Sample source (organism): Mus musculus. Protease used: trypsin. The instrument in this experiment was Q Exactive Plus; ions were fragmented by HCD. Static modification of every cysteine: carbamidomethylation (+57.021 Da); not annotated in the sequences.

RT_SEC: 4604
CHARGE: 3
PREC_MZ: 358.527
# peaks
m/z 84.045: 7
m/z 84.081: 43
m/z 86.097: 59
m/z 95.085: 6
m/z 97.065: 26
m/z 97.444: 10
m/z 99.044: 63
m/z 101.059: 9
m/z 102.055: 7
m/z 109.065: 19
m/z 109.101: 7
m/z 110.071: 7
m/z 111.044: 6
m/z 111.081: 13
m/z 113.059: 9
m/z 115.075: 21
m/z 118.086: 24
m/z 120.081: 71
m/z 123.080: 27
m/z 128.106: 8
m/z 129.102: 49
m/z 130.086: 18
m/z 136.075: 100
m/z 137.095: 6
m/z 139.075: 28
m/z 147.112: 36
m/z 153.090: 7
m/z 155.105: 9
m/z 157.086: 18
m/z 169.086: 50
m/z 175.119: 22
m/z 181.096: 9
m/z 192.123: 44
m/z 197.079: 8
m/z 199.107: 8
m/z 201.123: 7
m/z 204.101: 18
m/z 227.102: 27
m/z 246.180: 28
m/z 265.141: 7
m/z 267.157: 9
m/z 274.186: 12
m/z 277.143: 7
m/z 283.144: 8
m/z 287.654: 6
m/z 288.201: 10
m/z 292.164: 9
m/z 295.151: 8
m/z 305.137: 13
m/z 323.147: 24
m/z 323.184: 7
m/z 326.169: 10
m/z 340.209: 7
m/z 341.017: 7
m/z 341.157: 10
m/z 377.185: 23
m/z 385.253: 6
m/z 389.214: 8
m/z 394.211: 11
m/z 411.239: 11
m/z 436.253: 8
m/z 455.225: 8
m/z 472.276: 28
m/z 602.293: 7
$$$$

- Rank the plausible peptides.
  YKYFPEVK (98%)

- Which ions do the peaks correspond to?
  147.112  y1
246.180  y2
472.276  y4
292.164  b2
455.225  b3
602.293  b4
129.102  y1-H2O
130.086  y1-NH3
326.169  int(PEV)
84.045  imm E-H2O
84.081  imm K-NH3
102.055  imm E
120.081  imm F
136.075  imm Y

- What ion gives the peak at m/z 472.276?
  The identity of the m/z 472.276 peak is y4: the last 4 residues (PEVK), charge 1+.

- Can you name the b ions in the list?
  b2, b3 and b4.

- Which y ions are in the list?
  y1, y2 and y4.